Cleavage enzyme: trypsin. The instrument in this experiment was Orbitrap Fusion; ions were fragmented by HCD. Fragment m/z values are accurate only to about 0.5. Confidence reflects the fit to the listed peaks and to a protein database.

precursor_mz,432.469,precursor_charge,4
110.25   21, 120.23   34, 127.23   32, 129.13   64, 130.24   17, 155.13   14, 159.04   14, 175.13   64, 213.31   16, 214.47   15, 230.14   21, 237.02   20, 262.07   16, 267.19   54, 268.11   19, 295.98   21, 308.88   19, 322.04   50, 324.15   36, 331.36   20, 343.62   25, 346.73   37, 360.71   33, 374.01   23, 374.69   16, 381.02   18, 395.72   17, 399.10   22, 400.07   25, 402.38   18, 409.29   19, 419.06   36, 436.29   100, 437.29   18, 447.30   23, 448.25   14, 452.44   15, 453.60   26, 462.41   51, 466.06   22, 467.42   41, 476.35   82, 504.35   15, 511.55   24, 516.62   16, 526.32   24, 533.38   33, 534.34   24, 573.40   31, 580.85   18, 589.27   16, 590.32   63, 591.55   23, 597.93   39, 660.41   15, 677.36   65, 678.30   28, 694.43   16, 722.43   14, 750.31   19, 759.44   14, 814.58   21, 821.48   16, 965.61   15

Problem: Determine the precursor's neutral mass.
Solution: 1725.847 Da [(m/z − 1.00728) × 4].

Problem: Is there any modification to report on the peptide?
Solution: No.

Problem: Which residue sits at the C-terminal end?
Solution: That is arginine (R).

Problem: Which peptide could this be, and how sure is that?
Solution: TKNFHWHVSGPNFR
Confidence: secure

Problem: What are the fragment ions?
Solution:
- 175.13: y1
- 322.04: y2
- 436.29: y3
- 533.38: y4
- 267.19: y4++
- 590.32: y5
- 677.36: y6
- 230.14: b2
- 476.35: b7++
- 597.93: b10++
- 759.44: y7-NH3
- 467.42: b7-H2O++
- 694.43: b12-H2O++
- 120.23: imm. F
- 159.04: imm. W
- 437.29: y3 isotope
- 678.30: y6 isotope

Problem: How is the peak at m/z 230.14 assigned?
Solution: The peak at m/z 230.14 is the ion b2, which here means the first 2 residues (TK), charge 1+.